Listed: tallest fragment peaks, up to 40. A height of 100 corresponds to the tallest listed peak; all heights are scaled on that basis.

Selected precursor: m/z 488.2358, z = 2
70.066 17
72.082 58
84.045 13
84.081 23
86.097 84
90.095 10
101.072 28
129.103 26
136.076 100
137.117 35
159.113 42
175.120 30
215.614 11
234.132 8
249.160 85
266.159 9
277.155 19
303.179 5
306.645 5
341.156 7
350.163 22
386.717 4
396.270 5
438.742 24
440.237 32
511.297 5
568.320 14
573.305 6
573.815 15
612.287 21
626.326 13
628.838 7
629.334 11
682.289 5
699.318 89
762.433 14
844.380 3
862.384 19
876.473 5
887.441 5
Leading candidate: LYSGDHQR 99%
Mods: none
Calculated mass: 974.4570 Da
Precursor mass error: +0.1 ppm
Matched intensity: 61%
Backbone bonds with an ion: 6 of 7
Observed mass: 974.457 Da
Fragment assignments: 175.120: y1+, 303.179: y2+, 440.237: y3+, 612.287: y5+, 306.645: y5++, 699.318: y6+, 350.163: y6++, 862.384: y7+, 277.155: b2+, 682.289: y6-NH3+, 341.156: y6-H2O++, 844.380: y7-H2O+, 249.160: a2+, 84.045: Q-NH3 immonium, 86.097: L/I immonium, 101.072: Q immonium, 136.076: Y immonium

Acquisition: This sample is of Mus musculus origin. The sample: material: nuclear extract; extract: GFP-trap immunoprecipitate. Proteins were proteolysed with trypsin. Instrument: Q Exactive HF-X, HCD.